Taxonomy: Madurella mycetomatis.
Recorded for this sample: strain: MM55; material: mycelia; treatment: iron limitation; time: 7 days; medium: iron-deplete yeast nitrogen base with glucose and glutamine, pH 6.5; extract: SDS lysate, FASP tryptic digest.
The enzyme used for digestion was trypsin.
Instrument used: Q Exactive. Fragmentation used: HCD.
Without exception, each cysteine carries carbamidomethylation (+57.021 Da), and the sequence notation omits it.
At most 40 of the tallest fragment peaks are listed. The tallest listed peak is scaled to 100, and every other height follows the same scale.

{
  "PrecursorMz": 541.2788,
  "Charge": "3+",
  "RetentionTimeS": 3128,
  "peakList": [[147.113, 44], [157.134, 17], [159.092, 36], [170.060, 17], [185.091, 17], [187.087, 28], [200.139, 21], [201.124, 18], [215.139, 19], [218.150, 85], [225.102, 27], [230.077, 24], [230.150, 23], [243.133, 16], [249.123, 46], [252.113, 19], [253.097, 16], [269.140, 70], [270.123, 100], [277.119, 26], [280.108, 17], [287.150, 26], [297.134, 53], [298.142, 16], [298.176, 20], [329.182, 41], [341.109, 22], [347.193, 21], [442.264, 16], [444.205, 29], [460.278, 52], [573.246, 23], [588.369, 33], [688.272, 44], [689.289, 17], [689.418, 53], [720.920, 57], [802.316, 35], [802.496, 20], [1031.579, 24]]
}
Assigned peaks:
218.150: y2
689.418: y6
297.134: b2-H2O
460.278: y4
249.123: int. FE-CO
688.272: b5-H2O
147.113: y1
329.182: y3-H2O
159.092: imm W
802.316: b6-H2O
588.369: y5
444.205: b3-H2O
287.150: a2
277.119: int. FE
230.077: int. DN
1031.579: y9
230.150: int. TK
573.246: b4-H2O
200.139: y2-H2O
347.193: y3
802.496: y7
215.139: int. LT
201.124: y2-NH3
442.264: y4-H2O
243.133: int. LE
First choice: QWFEDNLTKLEAK
Match probability: 0.99
Modifications: none
Precursor error: -0.1 ppm
Backbone bonds with an ion: 8 of 12
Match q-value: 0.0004
Protein's organism: Madurella mycetomatis
Measured neutral mass: 1620.815 Da
Order taken from the database: Q1-E4, D5-N6